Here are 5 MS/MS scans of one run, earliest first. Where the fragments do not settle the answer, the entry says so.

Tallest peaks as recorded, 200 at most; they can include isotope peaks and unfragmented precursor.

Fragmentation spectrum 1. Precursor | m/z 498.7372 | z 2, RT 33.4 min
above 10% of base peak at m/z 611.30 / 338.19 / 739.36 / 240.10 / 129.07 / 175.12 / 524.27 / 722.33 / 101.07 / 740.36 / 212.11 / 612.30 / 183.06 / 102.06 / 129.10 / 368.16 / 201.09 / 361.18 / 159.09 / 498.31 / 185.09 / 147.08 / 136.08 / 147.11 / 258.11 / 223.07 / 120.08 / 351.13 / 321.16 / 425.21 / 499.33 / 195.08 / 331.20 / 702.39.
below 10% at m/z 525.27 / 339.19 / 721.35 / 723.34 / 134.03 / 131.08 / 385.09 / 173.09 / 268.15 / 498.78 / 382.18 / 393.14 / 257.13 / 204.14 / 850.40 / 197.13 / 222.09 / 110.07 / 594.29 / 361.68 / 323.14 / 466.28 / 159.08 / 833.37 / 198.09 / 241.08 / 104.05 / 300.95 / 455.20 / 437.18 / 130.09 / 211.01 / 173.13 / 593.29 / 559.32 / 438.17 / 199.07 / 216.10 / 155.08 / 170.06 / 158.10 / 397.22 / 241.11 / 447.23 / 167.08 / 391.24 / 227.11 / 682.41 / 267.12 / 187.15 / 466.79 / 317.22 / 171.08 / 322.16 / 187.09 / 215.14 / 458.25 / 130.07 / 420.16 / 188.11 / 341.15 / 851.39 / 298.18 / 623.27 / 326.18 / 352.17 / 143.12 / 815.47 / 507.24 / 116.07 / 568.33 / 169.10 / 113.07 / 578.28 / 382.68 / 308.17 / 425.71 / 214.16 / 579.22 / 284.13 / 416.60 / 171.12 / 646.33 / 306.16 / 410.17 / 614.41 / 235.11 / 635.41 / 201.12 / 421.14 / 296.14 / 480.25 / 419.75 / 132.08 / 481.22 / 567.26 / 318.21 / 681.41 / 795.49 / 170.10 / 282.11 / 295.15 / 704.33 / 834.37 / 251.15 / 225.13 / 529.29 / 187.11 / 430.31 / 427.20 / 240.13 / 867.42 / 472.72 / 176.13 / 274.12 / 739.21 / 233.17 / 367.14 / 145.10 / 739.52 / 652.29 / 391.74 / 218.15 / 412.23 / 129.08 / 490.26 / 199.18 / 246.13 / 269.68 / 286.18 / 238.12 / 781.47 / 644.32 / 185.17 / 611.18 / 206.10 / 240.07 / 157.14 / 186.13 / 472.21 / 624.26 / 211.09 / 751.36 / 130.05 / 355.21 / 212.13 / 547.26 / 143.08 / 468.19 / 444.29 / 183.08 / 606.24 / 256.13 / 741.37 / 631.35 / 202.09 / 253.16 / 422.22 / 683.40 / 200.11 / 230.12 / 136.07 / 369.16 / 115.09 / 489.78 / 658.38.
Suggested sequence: EQQSWYR (confidence 90%)
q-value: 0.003
Marked peaks:
* 611.30 = y4+
* 338.19 = y2+
* 739.36 = y5+
* 240.10 = b2-H2O+
* 175.12 = y1+
* 524.27 = y3+
* 722.33 = y5-NH3+
* 101.07 = Imm-Q
* 740.36 = y5+ isotope
* 612.30 = y4+ isotope
* 102.06 = a1+
* 368.16 = b3-H2O+
* 361.18 = y5-H2O++
* 159.09 = Imm-W
* 136.08 = Imm-Y
* 258.11 = b2+
* 321.16 = y2-NH3+
* 425.21 = y6-H2O++
* 525.27 = y3+ isotope
* 339.19 = y2+ isotope
* 721.35 = y5-H2O+
* 723.34 = y5-NH3+ isotope
* 257.13 = int(QQ)
* 850.40 = y6-NH3+
* 361.68 = y5-H2O++ isotope
* 198.09 = int(QS-H2O)
* 455.20 = b4-H2O+
* 593.29 = y4-H2O+
* 216.10 = int(QS)
* 158.10 = y1-NH3+
* 241.11 = b2-H2O+ isotope
* 322.16 = y2-NH3+ isotope
* 188.11 = int(QS-CO)
* 851.39 = y6-NH3+ isotope
* 507.24 = y3-NH3+
* 425.71 = y6-H2O++ isotope
* 867.42 = y6+
* 176.13 = y1+ isotope
* 274.12 = int(SW)
* 246.13 = int(SW-CO)
* 741.37 = y5+ 2nd isotope
* 230.12 = a2+

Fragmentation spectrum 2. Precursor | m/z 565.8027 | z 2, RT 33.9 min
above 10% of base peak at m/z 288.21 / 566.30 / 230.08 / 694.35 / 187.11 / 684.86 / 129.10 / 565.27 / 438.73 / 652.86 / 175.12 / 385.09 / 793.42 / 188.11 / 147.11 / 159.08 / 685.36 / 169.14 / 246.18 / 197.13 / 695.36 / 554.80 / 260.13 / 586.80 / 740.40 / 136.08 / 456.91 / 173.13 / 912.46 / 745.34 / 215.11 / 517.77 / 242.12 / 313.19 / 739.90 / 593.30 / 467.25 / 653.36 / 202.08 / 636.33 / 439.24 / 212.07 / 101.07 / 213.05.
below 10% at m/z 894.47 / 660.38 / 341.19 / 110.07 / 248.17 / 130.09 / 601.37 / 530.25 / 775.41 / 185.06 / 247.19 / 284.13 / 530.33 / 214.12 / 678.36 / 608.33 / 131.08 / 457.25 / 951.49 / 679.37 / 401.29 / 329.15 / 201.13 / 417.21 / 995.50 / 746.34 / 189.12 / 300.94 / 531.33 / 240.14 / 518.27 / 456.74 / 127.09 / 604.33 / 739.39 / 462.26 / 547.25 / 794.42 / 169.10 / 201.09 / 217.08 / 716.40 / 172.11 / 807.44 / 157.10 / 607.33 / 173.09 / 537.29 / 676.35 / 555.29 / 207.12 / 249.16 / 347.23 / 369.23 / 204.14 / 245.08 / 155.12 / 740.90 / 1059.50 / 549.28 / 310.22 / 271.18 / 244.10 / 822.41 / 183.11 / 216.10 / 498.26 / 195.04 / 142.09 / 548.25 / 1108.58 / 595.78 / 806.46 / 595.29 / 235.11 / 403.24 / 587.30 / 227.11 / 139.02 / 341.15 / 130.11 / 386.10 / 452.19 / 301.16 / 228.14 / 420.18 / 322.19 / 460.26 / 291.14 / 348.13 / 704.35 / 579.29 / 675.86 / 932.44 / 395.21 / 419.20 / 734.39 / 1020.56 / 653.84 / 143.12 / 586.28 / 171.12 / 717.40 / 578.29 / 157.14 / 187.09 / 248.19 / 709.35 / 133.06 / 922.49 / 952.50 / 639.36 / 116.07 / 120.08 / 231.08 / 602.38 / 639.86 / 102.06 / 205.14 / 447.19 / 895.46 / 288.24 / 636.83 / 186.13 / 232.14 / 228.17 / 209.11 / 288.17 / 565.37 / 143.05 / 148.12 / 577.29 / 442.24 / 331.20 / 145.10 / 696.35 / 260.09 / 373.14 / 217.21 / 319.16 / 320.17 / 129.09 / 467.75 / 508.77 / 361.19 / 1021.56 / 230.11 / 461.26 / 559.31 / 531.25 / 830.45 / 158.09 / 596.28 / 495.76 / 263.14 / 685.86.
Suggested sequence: no peptide assigned

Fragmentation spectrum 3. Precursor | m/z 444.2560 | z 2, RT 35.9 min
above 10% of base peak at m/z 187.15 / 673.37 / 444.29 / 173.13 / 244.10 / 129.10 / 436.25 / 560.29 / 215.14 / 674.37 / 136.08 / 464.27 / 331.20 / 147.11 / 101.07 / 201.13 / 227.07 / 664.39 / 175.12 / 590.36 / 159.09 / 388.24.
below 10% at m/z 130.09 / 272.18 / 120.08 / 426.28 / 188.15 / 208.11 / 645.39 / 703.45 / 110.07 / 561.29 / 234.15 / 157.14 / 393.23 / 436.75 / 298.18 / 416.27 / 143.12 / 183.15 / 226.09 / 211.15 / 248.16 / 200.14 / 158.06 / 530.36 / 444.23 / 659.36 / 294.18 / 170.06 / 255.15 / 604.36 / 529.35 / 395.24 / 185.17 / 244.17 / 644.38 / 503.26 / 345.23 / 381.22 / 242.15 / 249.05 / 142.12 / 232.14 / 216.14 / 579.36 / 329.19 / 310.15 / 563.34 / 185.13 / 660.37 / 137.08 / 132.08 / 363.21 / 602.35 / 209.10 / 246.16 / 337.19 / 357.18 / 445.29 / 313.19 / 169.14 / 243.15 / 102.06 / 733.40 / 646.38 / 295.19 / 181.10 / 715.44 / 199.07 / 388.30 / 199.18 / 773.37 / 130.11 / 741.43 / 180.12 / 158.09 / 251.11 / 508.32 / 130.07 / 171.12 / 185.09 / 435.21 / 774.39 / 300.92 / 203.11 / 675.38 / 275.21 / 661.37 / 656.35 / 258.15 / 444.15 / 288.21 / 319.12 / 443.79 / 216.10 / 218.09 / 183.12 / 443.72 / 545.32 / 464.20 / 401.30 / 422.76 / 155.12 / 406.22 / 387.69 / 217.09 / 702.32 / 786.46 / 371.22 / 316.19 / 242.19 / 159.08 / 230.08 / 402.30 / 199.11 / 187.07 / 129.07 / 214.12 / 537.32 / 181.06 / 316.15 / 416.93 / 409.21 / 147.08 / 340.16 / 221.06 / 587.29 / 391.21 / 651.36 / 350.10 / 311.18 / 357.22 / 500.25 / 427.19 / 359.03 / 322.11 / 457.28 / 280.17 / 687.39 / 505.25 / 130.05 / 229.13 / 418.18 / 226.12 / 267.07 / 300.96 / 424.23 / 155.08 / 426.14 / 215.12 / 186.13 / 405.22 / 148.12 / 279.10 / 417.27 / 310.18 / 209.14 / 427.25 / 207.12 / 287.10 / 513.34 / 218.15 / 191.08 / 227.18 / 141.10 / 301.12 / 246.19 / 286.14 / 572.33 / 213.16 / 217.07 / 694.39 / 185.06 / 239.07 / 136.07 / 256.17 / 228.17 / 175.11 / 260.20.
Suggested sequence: TILGDNVR (confidence 75%); else something unlisted (confidence 25%)
Marked peaks:
* 187.15 = a2+
* 673.37 = y6+
* 560.29 = y5+
* 215.14 = b2+
* 674.37 = y6+ isotope
* 175.12 = y1+
* 388.24 = y3+
* 188.15 = a2+ isotope
* 561.29 = y5+ isotope
* 503.26 = y4+
* 216.14 = b2+ isotope
* 337.19 = y6++
* 158.09 = y1-NH3+
* 675.38 = y6+ 2nd isotope
* 656.35 = y6-NH3+
* 786.46 = y7+
* 287.10 = int(GDN)
* 286.14 = int(LGD)
Another precursor seems to contribute: QPTVAFAR (2+), giving b2+ 226.12, y2+ 246.16, y3+ 393.23, y4+ 464.27, y5+ 563.34, y6+ 664.39

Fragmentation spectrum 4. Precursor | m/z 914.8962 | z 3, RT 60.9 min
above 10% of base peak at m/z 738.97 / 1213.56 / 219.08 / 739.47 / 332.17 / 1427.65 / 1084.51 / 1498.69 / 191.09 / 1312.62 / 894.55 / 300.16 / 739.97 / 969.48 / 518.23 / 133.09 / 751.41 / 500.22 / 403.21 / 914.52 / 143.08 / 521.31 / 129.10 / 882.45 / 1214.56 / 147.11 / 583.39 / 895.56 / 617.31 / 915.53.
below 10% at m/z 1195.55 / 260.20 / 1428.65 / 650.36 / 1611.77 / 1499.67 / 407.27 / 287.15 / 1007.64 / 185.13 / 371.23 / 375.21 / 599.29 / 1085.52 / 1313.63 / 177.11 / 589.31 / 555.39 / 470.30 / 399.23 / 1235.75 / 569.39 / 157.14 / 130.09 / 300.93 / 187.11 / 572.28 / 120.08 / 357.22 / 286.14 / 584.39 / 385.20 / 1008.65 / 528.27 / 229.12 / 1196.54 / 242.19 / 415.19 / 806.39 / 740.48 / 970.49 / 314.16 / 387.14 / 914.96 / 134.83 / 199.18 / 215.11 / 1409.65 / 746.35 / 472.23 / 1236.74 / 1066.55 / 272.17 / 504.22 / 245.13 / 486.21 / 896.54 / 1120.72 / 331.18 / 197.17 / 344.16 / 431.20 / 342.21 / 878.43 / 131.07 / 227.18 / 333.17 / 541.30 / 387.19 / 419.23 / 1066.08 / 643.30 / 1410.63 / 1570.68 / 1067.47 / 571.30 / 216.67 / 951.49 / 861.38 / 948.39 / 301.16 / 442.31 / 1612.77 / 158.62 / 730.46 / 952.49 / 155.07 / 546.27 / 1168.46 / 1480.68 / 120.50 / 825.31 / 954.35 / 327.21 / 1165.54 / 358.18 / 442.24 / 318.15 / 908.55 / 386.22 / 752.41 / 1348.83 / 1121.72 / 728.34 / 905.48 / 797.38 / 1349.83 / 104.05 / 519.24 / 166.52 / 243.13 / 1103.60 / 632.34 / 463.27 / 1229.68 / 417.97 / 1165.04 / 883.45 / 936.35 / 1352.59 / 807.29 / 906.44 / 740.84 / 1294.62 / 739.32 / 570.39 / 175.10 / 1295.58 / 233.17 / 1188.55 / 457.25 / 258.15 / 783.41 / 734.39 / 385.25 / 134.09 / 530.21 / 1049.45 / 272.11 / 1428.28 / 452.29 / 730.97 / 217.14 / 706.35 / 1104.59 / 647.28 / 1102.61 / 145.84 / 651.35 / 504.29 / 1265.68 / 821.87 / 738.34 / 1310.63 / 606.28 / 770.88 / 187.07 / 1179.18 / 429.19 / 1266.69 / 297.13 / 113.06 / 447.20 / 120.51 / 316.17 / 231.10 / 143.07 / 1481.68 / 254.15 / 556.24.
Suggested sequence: no confident match

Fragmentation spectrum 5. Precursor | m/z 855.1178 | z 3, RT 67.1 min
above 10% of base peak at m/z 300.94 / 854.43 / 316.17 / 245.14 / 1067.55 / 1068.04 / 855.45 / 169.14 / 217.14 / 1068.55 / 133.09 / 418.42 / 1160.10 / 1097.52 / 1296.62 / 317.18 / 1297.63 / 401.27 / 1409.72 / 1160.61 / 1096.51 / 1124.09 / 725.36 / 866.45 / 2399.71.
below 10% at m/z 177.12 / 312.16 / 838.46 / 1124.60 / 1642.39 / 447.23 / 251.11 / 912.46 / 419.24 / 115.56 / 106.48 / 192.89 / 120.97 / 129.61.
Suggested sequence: no peptide assigned

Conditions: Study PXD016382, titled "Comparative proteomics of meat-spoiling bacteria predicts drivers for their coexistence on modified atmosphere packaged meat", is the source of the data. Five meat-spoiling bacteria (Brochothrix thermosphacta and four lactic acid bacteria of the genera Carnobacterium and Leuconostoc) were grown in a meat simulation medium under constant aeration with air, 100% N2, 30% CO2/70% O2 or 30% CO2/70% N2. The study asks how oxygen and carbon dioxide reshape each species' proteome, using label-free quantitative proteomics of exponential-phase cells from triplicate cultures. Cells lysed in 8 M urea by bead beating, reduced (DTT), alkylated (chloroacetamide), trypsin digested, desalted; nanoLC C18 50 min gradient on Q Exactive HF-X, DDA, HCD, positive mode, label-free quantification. Sample details: material: bacterial cells; medium: meat simulation medium; time: exponential growth phase. Enzyme used for proteolysis: trypsin. Instrument = Q Exactive HF-X; fragmentation = HCD.